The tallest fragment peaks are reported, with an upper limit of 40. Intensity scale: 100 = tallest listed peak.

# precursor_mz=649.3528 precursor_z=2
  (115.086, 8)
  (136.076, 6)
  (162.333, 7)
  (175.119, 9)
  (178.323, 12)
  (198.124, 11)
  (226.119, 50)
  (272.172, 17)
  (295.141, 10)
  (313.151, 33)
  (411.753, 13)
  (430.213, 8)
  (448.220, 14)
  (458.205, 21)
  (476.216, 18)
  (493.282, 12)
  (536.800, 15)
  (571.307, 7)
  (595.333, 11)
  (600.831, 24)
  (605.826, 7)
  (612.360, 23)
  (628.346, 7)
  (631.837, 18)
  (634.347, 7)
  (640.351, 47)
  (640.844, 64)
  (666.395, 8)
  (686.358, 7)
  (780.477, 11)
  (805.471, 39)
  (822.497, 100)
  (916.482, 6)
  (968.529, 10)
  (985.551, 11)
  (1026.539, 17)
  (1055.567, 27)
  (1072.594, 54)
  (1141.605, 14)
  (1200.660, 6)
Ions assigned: 136.076 -> immonium Y, 175.119 -> y1, 198.124 -> a2, 226.119 -> b2, 272.172 -> y2, 295.141 -> b3-H2O, 313.151 -> b3, 411.753 -> y7^2+, 448.220 -> a4, 458.205 -> b4-H2O, 476.216 -> b4, 493.282 -> y8^2+, 536.800 -> y9^2+, 595.333 -> y5-NH3, 600.831 -> y10^2+, 612.360 -> y5, 640.351 -> precursor-H2O^2+, 640.844 -> precursor-NH3^2+, 686.358 -> b6, 805.471 -> y7-NH3, 822.497 -> y7, 968.529 -> y8-NH3, 985.551 -> y8, 1026.539 -> b9, 1055.567 -> y9-NH3, 1072.594 -> y9, 1200.660 -> y10
Match: PQSYPLPSRPR - 99%
Modifications: none | Chemical formula: C58H92N18O16 | Calculated mass: 1296.6939 Da | Error: -2.2 ppm | Precursor neutral mass: 1296.691 Da | Peptide ends: one end was not made by the enzyme

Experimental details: Species in the dataset: Yarrowia lipolytica and Rhodotorula toruloides. The sample: strain: IFO0880; material: cells; method: label-free data-dependent acquisition, Orbitrap Fusion Lumos. The peptides come from proteins digested with trypsin. Spectra were acquired by HCD fragmentation.